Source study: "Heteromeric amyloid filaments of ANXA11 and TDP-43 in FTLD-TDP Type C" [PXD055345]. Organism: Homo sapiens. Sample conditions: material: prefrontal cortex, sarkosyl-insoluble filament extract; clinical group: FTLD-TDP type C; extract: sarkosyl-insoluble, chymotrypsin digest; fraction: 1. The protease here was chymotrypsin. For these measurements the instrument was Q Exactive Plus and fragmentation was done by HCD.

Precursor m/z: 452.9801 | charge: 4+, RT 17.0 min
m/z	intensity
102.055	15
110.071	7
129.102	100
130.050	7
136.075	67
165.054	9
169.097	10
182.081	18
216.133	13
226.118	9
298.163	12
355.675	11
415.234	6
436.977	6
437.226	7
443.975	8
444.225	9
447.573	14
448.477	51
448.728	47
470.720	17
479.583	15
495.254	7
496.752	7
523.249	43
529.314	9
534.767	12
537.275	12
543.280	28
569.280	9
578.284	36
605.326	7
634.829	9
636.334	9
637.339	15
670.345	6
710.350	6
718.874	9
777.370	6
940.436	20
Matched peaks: 182.081 y1+ +Y, 298.163 y4++ +RKE, 710.350 y5+ +D, 355.675 y5++, 940.436 y7+ +TE, 470.720 y7++, 534.767 y8++ +K, 578.284 y9++ +S, 634.829 y10++ +L, 670.345 y11++ +A, 718.874 y12++ +P, 479.583 y12+++, 543.280 b14+++, 569.280 y9-H2O++, 523.249 b5-H2O+, 636.334 b6-H2O+, 102.055 a1+, 448.477 prec-H2O++++, 448.728 prec-NH3++++, 169.097 internal PA, 216.133 internal SK, 136.075 Y immonium
Likeliest peptide: EDKPALSKTEDRKEY
Probability correct: 99%
Mods: none
Backbone bonds with an ion: 9 of 14